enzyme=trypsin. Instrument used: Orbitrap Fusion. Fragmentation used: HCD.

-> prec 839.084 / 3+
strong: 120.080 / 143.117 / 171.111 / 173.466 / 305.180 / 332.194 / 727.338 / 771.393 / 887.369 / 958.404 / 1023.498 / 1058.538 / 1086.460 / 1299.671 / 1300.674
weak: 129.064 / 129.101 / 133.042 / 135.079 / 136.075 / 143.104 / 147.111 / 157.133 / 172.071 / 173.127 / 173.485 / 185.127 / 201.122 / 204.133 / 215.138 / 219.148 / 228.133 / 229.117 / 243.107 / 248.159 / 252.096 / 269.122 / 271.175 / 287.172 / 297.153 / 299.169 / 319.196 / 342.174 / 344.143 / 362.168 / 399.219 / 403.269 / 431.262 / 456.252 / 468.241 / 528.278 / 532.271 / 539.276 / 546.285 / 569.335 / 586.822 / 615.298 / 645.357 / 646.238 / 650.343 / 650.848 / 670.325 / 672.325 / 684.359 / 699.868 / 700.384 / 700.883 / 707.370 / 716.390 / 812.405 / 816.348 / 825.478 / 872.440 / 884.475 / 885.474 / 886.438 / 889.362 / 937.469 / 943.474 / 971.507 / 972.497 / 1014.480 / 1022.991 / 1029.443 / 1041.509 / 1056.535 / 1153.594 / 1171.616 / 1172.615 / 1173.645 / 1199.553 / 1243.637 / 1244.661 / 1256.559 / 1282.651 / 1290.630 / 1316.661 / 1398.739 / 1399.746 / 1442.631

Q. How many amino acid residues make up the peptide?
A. The peptide is 26 residues long.

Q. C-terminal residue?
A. K, that is, lysine.

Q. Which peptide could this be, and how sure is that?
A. LAFVDVATGSLGQGLGAAC(cam)GMAYTGK
Confidence: near certain

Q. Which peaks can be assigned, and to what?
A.
y11	1086.46
y8	887.37
y9	958.40
y7	727.34
b3	332.19
imm F	120.08
y3	305.18
y5	539.28
y13	1256.56
y2	204.13
b2	185.13
y4	468.24
y10	1029.44
b6	645.36
b5	546.29
int(GLG)	228.13
int(FVD)	362.17
b14	1316.66
b7	716.39
y3-H2O	287.17
y1	147.11
a2	157.13
imm Y	136.08
y12	1199.55
y6	670.33
b10-H2O	943.47
int(GQG)	243.11
a4	403.27
y1-H2O	129.10
b5-H2O	528.28
imm C(cam)	133.04
b4	431.26
int(LGQ)	299.17